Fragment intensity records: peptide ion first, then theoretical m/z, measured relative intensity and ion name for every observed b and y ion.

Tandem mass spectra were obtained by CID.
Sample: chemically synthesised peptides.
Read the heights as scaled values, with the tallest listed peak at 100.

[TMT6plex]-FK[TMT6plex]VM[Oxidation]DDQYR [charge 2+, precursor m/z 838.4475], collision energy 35
466.241 83 y3
581.268 100 y4
1095.627 50 b5
1210.654 67 b6

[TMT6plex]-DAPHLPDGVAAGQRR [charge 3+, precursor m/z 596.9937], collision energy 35
175.119 2 y1
230.143 2 y3^2+
294.172 1 y5^2+
325.677 20 b4^2+
329.691 2 y6^2+
345.197 8 b1
382.219 6 b5^2+
407.736 86 y8^2+
416.234 9 b2
430.745 2 b6^2+
488.258 2 b7^2+
513.287 21 b3
516.300 4 y4
566.303 18 b9^2+
570.318 100 y11^2+
587.337 5 y5
637.341 3 b11^2+
638.847 2 y12^2+
650.346 12 b4
658.374 5 y6
687.373 8 y13^2+
722.892 17 y14^2+
729.881 1 b13^2+
757.443 1 y7
763.430 15 b5
807.931 22 b14^2+
814.464 6 y8
975.510 21 b7
1026.544 2 y10

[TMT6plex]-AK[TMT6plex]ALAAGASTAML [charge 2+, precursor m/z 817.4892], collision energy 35
301.207 2 b1
492.834 7 b6^2+
521.345 8 b7^2+
522.259 1 y5
556.863 17 b8^2+
600.379 20 b9^2+
650.903 28 b10^2+
658.465 7 b2
686.422 100 b11^2+
721.355 2 y8
729.502 5 b3
751.942 65 b12^2+
842.586 5 b4
913.624 10 b5
976.513 2 y11
984.661 8 b6
1041.682 3 b7
1112.719 6 b8
1199.751 2 b9
1371.836 2 b11

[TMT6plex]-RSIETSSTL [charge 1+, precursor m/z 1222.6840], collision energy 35
386.271 12 b1
473.303 8 b2
586.387 16 b3
715.430 100 b4
816.478 5 b5
903.510 10 b6
990.542 12 b7
1091.589 45 b8

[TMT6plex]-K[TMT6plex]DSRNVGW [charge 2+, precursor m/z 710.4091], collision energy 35
262.119 1 y2
316.169 1 y5^2+
473.298 7 b4^2+
530.319 12 b5^2+
579.853 10 b6^2+
587.428 16 b1
608.364 29 b7^2+
631.331 12 y5
702.455 100 b2
718.363 91 y6
789.487 2 b3
833.390 7 y7
945.588 2 b4
1059.631 1 b5

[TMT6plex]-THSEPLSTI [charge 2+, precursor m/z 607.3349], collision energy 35
233.150 4 y2
320.182 4 y3
342.679 4 b4^2+
391.206 24 b5^2+
447.748 89 b6^2+
468.277 8 b2
491.264 30 b7^2+
530.318 61 y5
541.788 21 b8^2+
555.309 6 b3
659.361 1 y6
684.351 100 b4
746.393 1 y7
781.404 1 b5
894.488 29 b6
981.520 8 b7

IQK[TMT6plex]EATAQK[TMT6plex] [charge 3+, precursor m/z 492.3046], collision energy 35
242.150 6 b2
252.671 4 y2^2+
288.189 3 y3^2+
300.208 6 b3^2+
338.713 6 y4^2+
364.729 6 b4^2+
374.232 2 y5^2+
376.276 26 y1
400.247 21 b5^2+
438.753 3 y6^2+
450.771 13 b6^2+
486.290 100 b7^2+
504.334 26 y2
550.319 7 b8^2+
575.371 21 y3
599.408 3 b3
617.382 18 y7^2+
676.419 24 y4
681.411 1 y8^2+
728.450 2 b4
747.456 3 y5
799.488 5 b5
876.499 1 y6
900.535 1 b6
971.572 1 b7

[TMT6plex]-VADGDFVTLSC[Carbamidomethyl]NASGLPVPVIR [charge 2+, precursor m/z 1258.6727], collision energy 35
400.276 10 b2
484.324 12 y4
515.303 70 b3
572.324 3 b4
583.393 2 y5
641.850 6 y12^2+
680.445 35 y6
687.351 100 b5
741.909 3 y14^2+
792.432 2 y15^2+
793.529 5 y7
834.419 34 b6
841.967 1 y16^2+
850.551 14 y8
915.501 4 y17^2+
933.488 29 b7
937.583 15 y9
1008.620 8 y10
1034.536 24 b8
1122.663 16 y11
1147.620 19 b9
1234.652 31 b10
1282.694 15 y12
1369.726 30 y13
1482.810 16 y14
1508.725 2 b12
1579.762 13 b13
1583.857 33 y15
1666.794 2 b14
1682.926 9 y16
1723.816 5 b15
1829.994 29 y17
1836.900 12 b16

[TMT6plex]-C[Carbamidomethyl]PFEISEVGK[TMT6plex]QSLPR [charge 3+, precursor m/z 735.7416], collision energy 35
272.172 5 y2
385.256 2 y3
390.201 21 b1
472.288 4 y4
479.306 2 y6^2+
487.254 3 b2
507.816 5 y7^2+
557.351 21 y8^2+
600.346 5 y5
621.872 3 y9^2+
634.322 6 b3
665.388 10 y10^2+
721.930 28 y11^2+
763.365 21 b4
786.451 5 y12^2+
803.439 9 b10^2+
859.986 5 y13^2+
867.468 9 b11^2+
876.449 7 b5
908.512 100 y14^2+
910.984 19 b12^2+
957.604 3 y6
963.481 3 b6
967.526 21 b13^2+
1014.626 11 y7
1016.053 16 b14^2+
1092.523 10 b7
1113.694 4 y8
1191.592 2 b8
1242.737 1 y9
1329.769 4 y10

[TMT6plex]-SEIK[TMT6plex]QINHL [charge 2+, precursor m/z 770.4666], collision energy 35
248.648 1 y4^2+
269.161 5 y2
317.202 3 b1
383.204 4 y3
446.245 8 b2
458.797 1 b4^2+
491.306 3 y6^2+
496.288 2 y4
522.826 12 b5^2+
547.848 1 y7^2+
559.329 5 b3
579.368 13 b6^2+
612.369 2 y8^2+
624.346 2 y5
636.390 53 b7^2+
704.919 100 b8^2+
916.587 6 b4
981.604 7 y6
1044.645 10 b5
1094.688 6 y7
1157.729 12 b6
1223.731 2 y8
1271.772 14 b7

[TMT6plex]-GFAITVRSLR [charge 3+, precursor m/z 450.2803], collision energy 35
175.119 24 y1
287.192 1 b1
288.203 4 y2
315.706 9 y5^2+
366.230 4 y6^2+
375.235 26 y3
422.772 3 y7^2+
434.260 19 b2
458.290 3 y8^2+
487.803 24 b7^2+
505.297 100 b3
531.336 40 y4
587.861 44 b9^2+
618.381 44 b4
719.429 14 b5
731.452 3 y6
818.497 1 b6

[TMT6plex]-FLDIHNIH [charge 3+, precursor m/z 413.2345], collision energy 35
156.077 8 y1
260.635 22 y4^2+
317.177 100 y5^2+
377.239 1 b1
383.204 10 y3
428.250 3 b5^2+
485.271 9 b6^2+
490.323 2 b2
520.263 9 y4
541.813 5 b7^2+
605.350 60 b3
718.434 5 b4

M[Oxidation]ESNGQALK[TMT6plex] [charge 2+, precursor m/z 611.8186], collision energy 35
277.085 30 b2
344.731 7 y4^2+
364.117 7 b3
376.276 100 y1
430.264 5 y6^2+
473.780 19 y7^2+
478.160 11 b4
489.360 70 y2
535.182 11 b5
538.301 14 y8^2+
560.397 79 y3
663.240 16 b6
688.456 14 y4
734.277 16 b7
745.477 33 y5
847.361 19 b8
859.520 25 y6
946.552 28 y7